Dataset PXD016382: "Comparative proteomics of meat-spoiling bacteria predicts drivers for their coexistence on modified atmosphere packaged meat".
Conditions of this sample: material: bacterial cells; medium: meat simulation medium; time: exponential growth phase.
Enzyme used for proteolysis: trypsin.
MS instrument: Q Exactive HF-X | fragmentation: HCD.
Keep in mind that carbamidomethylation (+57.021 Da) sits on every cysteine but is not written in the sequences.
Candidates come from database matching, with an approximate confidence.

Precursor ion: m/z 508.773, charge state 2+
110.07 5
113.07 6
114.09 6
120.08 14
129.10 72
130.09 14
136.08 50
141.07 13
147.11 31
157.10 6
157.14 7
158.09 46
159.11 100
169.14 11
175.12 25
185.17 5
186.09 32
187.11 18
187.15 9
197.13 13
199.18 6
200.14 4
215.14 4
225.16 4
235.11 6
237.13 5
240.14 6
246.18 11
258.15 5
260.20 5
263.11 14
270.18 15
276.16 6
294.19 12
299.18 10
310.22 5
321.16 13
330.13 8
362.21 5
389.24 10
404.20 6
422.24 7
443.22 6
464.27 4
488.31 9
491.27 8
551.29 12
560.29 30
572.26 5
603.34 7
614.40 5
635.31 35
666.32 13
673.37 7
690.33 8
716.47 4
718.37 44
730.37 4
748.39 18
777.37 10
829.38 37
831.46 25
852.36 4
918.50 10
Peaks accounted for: 147.11 is y1+ +K; 276.16 is y2+ +E; 389.24 is y3+ +L; 488.31 is y4+ +V; 603.34 is y5+ +D; 718.37 is y6+ +N[+0.9840]; 831.46 is y7+ +I; 186.09 is b2+ +NA; 299.18 is b3+ +I; 129.10 is y1-H2O+; 130.09 is y1-NH3+; 258.15 is y2-H2O+; 158.09 is a2+; 330.13 is internal N[+0.9840]DV; 443.22 is internal IN[+0.9840]DV
Shortlist:
1. NAIN[+0.9840]DVLEK - very high
Mods: deamidation on N4
Formula: C43H73N11O17
Share of listed intensity explained: 34%
Bond coverage: 7 of 8
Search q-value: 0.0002
Organism: Carnobacterium divergens
Residues the ladder does not order: N1-A2